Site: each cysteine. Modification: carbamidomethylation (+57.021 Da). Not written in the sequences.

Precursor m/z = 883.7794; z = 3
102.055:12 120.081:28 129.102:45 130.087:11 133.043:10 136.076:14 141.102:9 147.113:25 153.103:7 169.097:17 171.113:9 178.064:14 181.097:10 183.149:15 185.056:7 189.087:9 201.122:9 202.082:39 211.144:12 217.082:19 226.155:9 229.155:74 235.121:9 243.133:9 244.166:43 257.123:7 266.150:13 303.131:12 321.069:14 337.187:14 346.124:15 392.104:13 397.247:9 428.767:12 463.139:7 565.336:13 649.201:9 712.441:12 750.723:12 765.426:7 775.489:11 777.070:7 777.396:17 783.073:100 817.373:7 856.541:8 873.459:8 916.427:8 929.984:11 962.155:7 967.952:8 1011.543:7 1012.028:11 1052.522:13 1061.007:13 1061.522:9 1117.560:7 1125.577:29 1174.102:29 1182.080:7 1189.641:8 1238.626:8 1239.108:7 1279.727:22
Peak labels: 783.073: y20+++, 129.102: y1-H2O, 244.166: y2, 202.082: b2, 1125.577: y19++, 1174.102: y20++, 120.081: imm. F, 147.113: y1, 136.076: imm. Y, 303.131: b3, 102.055: imm. E, 428.767: y7++, 130.087: y1-NH3, 226.155: y2-H2O, 873.459: y15++, 1189.641: y10, 185.056: b2-NH3, 1011.543: y17++
First choice: SNTPPMYLQADIEAFDIRELTPK 90%
Calculated monoisotopic mass: 2648.3156 Da; Precursor mass error: +0.3 ppm; Matched intensity: 44%; Protein: N(6)-adenosine-methyltransferase non-catalytic subunit METTL14 (METTL14, Q9HCE5); Residues: 163-185; Organism: Homo sapiens; Observed mass: 2648.316 Da

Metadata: In terms of species, the sample is from Homo sapiens. The sample was digested using trypsin. Fragmentation was done with HCD.